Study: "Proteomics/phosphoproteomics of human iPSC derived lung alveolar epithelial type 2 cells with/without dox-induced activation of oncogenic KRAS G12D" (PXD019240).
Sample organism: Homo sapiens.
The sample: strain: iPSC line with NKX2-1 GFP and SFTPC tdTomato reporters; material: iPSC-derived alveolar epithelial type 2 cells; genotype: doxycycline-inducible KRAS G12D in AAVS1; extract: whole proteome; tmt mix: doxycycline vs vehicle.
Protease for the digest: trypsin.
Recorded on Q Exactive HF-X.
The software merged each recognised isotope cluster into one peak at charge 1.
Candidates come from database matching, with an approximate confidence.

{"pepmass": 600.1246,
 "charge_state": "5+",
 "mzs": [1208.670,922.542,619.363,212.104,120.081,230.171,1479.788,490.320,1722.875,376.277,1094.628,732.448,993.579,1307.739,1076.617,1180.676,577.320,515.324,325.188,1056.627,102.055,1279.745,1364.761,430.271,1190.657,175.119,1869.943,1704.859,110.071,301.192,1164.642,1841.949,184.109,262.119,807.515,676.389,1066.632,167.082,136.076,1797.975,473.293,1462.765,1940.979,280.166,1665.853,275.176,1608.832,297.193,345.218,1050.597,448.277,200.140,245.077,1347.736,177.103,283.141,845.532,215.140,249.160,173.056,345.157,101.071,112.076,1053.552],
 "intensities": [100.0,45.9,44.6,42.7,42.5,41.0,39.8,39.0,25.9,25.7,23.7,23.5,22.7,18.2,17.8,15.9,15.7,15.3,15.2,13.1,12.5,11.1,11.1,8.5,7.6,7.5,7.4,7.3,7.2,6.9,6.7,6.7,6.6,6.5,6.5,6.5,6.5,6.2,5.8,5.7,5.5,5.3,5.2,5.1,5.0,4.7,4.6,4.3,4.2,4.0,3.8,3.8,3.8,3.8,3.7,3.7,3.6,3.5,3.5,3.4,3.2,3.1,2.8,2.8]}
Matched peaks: imm. E 102.055, imm. F 120.081, imm. Y 136.076, int. GD 173.056, int. PN-28 184.109, int. PN 212.104, whole tag 230.171, int. DE 245.077, int. GGF 262.119, int. APN 283.141, int. PNI 325.188, y1 376.277, y2-17 473.293, y2 490.320, y3 619.363, y4 732.448, b3 807.515, y5 845.532, b4 922.542, b5 993.579, y7 1056.627, a6 1066.632, b6-18 1076.617, b6 1094.628, a7 1180.676, b7-18 1190.657, b7 1208.670, a8 1279.745, b8 1307.739, b9-17 1347.736, b9 1364.761, b10-17 1462.765, b10 1479.788, b11 1608.832, b12 1665.853, b13-18 1704.859, b13 1722.875, a14 1841.949, b14 1869.943, b15 1940.979
ID: [+229.1629]-YGK[+229.1629]DATNVGDEGGFAPNILENK[+229.1629]
How sure: almost certain
Calculated monoisotopic mass: 2995.5860 Da; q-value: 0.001; Source protein: Alpha-enolase (ENO1, P06733); Position in protein: 200-221; Species: Homo sapiens; Residues the ladder does not order: Y1-K3, P16-N17